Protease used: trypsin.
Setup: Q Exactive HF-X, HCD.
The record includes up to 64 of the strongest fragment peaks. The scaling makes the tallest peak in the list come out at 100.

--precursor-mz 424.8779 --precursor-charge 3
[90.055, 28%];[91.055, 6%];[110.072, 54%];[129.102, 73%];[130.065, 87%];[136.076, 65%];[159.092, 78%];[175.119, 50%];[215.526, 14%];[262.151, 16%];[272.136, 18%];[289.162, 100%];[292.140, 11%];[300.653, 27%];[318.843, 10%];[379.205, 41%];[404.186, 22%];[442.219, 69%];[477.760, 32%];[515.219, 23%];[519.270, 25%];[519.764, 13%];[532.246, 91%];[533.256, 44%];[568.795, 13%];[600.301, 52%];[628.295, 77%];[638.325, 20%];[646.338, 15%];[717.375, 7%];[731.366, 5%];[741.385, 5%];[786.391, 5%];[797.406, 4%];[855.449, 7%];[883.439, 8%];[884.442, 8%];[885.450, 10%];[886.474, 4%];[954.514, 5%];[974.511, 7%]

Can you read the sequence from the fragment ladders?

The precursor at m/z 424.8779 with charge 3+ has a neutral mass of 1271.612 Da.

y ladder, read from the C-terminal end, beginning with water plus a proton (19.018):
y1 175.119: +156.101 = R
y2 289.162: +114.043 = N
y3 404.186: +115.024 = D
y4 532.246: +128.060 = Q
Remainder from the last y ion to MH+: 740.37 = a gap (residues unknown)

b series from the N-terminal end, starting value H+ (1.007):
b(n) 442.219: +441.212 = a gap (residues unknown)
b(n) 628.295: +186.076 = W
b(n) 741.385: +113.090 = L/I

Together the steps give {441.212}WLQDNR, with each open stretch written as its mass. Each L may be isoleucine.

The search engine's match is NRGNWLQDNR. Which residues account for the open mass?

Gap 441.212 -> NRGN (441.208)
Total: 1271.612 Da calculated, 1271.612 Da from the precursor.

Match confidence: 0.99
Fragment matches:
  159.09 Imm-W
  175.12 y1
  272.14 y2-NH3
  289.16 y2
  404.19 y3
  442.22 b4
  515.22 y4-NH3
  532.25 y4
  600.30 a5
  628.30 b5
  741.39 b6